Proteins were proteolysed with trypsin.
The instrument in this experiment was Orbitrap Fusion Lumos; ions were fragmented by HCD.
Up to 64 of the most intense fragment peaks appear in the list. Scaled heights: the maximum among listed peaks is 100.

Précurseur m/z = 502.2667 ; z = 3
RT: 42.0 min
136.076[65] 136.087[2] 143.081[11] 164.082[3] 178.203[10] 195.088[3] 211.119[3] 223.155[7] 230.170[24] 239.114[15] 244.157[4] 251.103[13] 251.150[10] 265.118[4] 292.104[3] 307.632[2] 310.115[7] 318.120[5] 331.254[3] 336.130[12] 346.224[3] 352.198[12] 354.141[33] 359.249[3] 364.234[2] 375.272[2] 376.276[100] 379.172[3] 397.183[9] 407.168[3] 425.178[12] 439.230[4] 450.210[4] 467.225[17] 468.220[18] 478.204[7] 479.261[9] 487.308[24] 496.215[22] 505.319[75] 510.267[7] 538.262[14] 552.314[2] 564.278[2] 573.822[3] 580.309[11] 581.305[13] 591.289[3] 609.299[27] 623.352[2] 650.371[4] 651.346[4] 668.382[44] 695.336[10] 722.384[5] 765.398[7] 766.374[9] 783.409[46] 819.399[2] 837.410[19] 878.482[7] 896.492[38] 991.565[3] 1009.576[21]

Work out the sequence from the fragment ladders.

The precursor at m/z 502.2667 with charge 3+ has a neutral mass of 1503.778 Da.

y ladder (C-terminus first), start = water + proton (19.018):
y1 376.276: +357.258 = K(+229.16)
y2 505.319: +129.043 = E
y3 668.382: +163.063 = Y
y4 783.409: +115.027 = D
y5 896.492: +113.083 = L/I
y6 1009.576: +113.084 = L/I
Delta mass, final y ion to intact peptide (MH+): 495.21 = an unassigned stretch

With a proton (1.007) as the starting point, the b ladder from the N-terminus reads:
b2 143.081: +142.074 = possibly A + A
b? 496.215: +353.134 = an unassigned stretch
b? 609.299: +113.084 = L/I
b? 722.384: +113.085 = L/I
b? 837.410: +115.026 = D
Going from the last b ion to the whole peptide (MH+ minus water): 649.36 = an unassigned stretch

That gives [gap 142.074][gap 353.134]LLDYEK[TMT6plex]; these steps do not settle the rest. Each L may be isoleucine.

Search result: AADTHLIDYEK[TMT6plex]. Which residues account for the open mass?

142.074 Da is AA, whose residues add up to 142.074.
353.134 Da is DTH, whose residues add up to 353.134.
Calculated mass 1503.777 Da; observed 1503.778 Da.

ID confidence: 0.99
Peak annotations: 136.076: imm Y; 143.081: b2; 211.119: int TH-CO; 223.155: int HL-CO; 230.170: whole tag; 239.114: int TH; 244.157: y2-H2O++; 251.150: int HL; 336.130: int DTH-H2O; 352.198: int THL; 354.141: int DTH; 359.249: y1-NH3; 364.234: int HLI; 376.276: y1; 425.178: int ADTH; 467.225: int DTHL; 468.220: a5; 478.204: b5-H2O; 479.261: int HLID; 487.308: y2-H2O; 496.215: b5; 505.319: y2; 573.822: y7++; 581.305: a6; 591.289: b6-H2O; 609.299: b6; 650.371: y3-H2O; 668.382: y3; 722.384: b7; 765.398: y4-H2O; 783.409: y4; 819.399: b8-H2O; 837.410: b8; 878.482: y5-H2O; 896.492: y5; 991.565: y6-H2O; 1009.576: y6